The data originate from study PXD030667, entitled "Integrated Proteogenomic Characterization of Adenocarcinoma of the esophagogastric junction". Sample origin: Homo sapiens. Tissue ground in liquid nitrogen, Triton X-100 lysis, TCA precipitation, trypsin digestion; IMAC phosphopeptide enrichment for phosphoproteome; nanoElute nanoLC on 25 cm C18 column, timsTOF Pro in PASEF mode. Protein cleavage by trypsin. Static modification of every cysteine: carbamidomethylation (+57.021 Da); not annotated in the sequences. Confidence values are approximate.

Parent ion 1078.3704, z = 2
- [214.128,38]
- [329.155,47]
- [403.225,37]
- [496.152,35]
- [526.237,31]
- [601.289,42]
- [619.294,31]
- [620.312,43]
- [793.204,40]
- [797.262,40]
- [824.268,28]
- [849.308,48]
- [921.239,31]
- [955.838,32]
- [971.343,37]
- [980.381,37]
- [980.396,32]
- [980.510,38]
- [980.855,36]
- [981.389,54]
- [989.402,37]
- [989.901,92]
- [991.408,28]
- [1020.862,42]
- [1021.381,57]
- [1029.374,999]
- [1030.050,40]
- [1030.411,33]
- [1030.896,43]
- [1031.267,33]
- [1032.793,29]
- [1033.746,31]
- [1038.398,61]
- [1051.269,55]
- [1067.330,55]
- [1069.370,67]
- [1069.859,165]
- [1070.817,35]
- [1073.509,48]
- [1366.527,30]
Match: RGDS(ph)ES(ph)EEDEQDSEEVR
Confidence: probable
Not ruled out: none
Molecular formula: C75H120N24O46P2
Calculated mass: 2154.7264 Da
Precursor mass error: -0.1 ppm
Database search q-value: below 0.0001
Protein match: Splicing factor C9orf78 (C9orf78, Q9NZ63)
Species: Homo sapiens
Order not shown by the fragments: R1-G2, E5-E7, E8-D9, E10-D12, S13-E14, E15-R17
Fragment matches:
- [214.128,38] "b2"
- [329.155,47] "b3"
- [403.225,37] "y3"
- [496.152,35] "b4"
- [526.237,31] "?"
- [601.289,42] "y5-H2O"
- [619.294,31] "y5"
- [620.312,43] "?"
- [793.204,40] "?"
- [797.262,40] "?"
- [824.268,28] "?"
- [849.308,48] "?"
- [921.239,31] "b7"
- [955.838,32] "?"
- [971.343,37] "?"
- [980.381,37] "?"
- [980.396,32] "?"
- [980.510,38] "?"
- [980.855,36] "?"
- [981.389,54] "?"
- [989.402,37] "?"
- [989.901,92] "?"
- [991.408,28] "y8"
- [1020.862,42] "?"
- [1021.381,57] "?"
- [1029.374,999] "precursor-H3PO4++"
- [1030.050,40] "?"
- [1030.411,33] "?"
- [1030.896,43] "?"
- [1031.267,33] "?"
- [1032.793,29] "?"
- [1033.746,31] "?"
- [1038.398,61] "?"
- [1051.269,55] "?"
- [1067.330,55] "b9-H3PO4"
- [1069.370,67] "precursor-H2O++"
- [1069.859,165] "precursor-NH3++"
- [1070.817,35] "?"
- [1073.509,48] "?"
- [1366.527,30] "?"